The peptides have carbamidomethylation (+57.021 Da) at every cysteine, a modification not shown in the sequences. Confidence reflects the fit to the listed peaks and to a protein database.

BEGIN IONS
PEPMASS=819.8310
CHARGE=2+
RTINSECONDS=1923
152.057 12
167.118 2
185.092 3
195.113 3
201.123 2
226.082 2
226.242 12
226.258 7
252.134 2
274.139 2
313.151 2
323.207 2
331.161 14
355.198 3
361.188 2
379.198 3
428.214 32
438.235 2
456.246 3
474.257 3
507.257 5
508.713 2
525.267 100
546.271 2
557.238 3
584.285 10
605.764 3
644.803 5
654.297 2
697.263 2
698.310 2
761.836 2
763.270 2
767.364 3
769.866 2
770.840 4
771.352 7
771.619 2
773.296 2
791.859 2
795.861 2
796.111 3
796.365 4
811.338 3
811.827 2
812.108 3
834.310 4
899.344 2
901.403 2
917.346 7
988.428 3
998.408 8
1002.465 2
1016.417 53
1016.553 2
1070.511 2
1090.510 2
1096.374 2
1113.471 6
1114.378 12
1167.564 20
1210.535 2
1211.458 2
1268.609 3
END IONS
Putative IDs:
1) DKSDSDDAT(+79.97)VPPPSGA - 0.99
Formula: C63H100N17O32P
Explained intensity: 61%
Cleavages seen: 5 of 15
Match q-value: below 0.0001
Protein's organism: Arabidopsis thaliana
Measured neutral mass: 1637.647 Da
Fragment ions:
m/z 525.27: y6
m/z 1016.42: b10-H3PO4
m/z 428.21: y5
m/z 331.16: b3
m/z 917.35: b9-H3PO4
m/z 1113.47: b11-H3PO4
m/z 507.26: y6-H2O
m/z 770.84: parent-H3PO4(2+)
m/z 834.31: b8
m/z 195.11: internal PP
m/z 605.76: b12-H3PO4(2+)
m/z 379.20: internal PPPS
m/z 557.24: b11-H3PO4(2+)
m/z 185.09: internal PS
m/z 508.71: b10-H3PO4(2+)
m/z 763.27: b7
m/z 167.12: internal PP-CO
m/z 1211.46: b11
m/z 654.30: b13-H3PO4(2+)
m/z 1210.54: b12-H3PO4
m/z 1096.37: b10-H2O
m/z 313.15: b3-H2O

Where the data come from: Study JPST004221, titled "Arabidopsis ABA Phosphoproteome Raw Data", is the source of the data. The specimen is from Arabidopsis thaliana. Sample details: strain: Col-0; genotype: wild type; material: shoot; treatment: abscisic acid (ABA); dose: 50 µM; time: 90 min; extract: phosphopeptide enrichment (HAMMOC). Proteolytic enzyme: trypsin. For these measurements the instrument was Q Exactive and fragmentation was done by HCD.